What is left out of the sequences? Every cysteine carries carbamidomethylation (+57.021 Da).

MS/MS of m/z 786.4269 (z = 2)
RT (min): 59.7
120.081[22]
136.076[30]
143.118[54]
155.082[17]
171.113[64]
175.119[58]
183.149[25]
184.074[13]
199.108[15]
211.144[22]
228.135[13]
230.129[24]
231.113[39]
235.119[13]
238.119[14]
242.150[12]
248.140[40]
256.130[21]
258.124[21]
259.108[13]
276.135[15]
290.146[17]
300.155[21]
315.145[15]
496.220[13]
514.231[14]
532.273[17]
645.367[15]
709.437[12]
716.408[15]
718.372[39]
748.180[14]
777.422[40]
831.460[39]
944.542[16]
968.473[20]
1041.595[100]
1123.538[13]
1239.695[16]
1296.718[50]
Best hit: QFGPTPLLSVLEDR
How sure: 0.99
PTMs: none
Mass error: +2.4 ppm
Measured neutral mass: 1570.839 Da
Order not fixed by the main ion series: Q1-F2, P4-T5, S9-V10, L11-E12
Ions assigned: [(120.081, "immonium F"), (155.082, "internal GP"), (175.119, "y1"), (183.149, "internal PL-CO"), (199.108, "internal PT"), (211.144, "internal PL"), (238.119, "internal GPT-H2O"), (248.140, "a2"), (256.130, "internal GPT"), (258.124, "b2-H2O"), (259.108, "b2-NH3"), (276.135, "b2"), (290.146, "y2"), (315.145, "b3-H2O"), (514.231, "b5-NH3"), (532.273, "y4"), (718.372, "y6"), (777.422, "p-H2O^2+"), (831.460, "y7"), (944.542, "y8"), (1041.595, "y9"), (1239.695, "y11"), (1296.718, "y12")]
Looks chimeric with: GLEVLYMTDPIDEYATQQLR (3+, m/z 785.72): b2 171.113, b3 300.155, y5 645.367, y6 716.408, y9 1123.538

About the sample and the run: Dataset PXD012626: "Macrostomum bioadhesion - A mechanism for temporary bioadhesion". The material is from Macrostomum lignano. Conditions of this sample: strain: DV1; material: tail tissue; extract: deglycosylated. Enzyme: trypsin. Spectra from Q Exactive, fragmentation method HCD.